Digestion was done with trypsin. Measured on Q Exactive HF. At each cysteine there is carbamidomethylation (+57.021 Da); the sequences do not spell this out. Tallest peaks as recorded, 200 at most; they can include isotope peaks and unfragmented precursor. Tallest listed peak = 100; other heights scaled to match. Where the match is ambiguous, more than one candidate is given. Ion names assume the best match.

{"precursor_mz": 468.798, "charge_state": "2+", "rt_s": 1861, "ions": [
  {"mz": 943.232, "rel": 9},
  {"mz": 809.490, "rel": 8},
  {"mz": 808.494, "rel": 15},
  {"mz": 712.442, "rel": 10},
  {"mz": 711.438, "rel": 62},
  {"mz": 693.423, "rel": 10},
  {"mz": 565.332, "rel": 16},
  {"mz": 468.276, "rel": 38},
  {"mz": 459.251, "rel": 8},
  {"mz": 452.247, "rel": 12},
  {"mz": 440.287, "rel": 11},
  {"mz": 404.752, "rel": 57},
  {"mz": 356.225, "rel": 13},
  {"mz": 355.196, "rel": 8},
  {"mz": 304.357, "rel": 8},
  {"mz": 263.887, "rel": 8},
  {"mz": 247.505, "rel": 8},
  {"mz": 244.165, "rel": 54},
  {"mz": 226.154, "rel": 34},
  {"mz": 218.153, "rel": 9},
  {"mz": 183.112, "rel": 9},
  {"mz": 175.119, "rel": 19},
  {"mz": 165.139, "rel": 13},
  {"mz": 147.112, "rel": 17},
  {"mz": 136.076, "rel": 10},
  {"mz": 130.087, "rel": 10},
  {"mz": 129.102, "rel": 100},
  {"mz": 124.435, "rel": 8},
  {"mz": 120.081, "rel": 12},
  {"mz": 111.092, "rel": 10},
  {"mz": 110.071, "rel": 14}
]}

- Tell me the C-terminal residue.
  It is lysine (K).

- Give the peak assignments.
  129.102 → y1-H2O
130.087 → y1-NH3
147.112 → y1
226.154 → b2
244.165 → y2
355.196 → internal-PGSL
356.225 → y7 2+
404.752 → y8 2+
452.247 → internal-PPGSL
565.332 → internal-PPGSLL
693.423 → b7
711.438 → y7
712.442 → y7 M+1
808.494 → y8
809.490 → y8 M+1

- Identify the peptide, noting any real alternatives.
  1. KPPGSLLPK | 99%

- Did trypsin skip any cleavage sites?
  Zero missed sites.

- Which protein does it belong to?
  Acyl-CoA dehydrogenase family member 11 (ACAD11, Q709F0), residues 72 to 80.

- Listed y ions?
  y1, y2, y7 and y8.

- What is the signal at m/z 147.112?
  m/z: 147.112 | Ion: y1 | Description: the last residue (K), charge 1+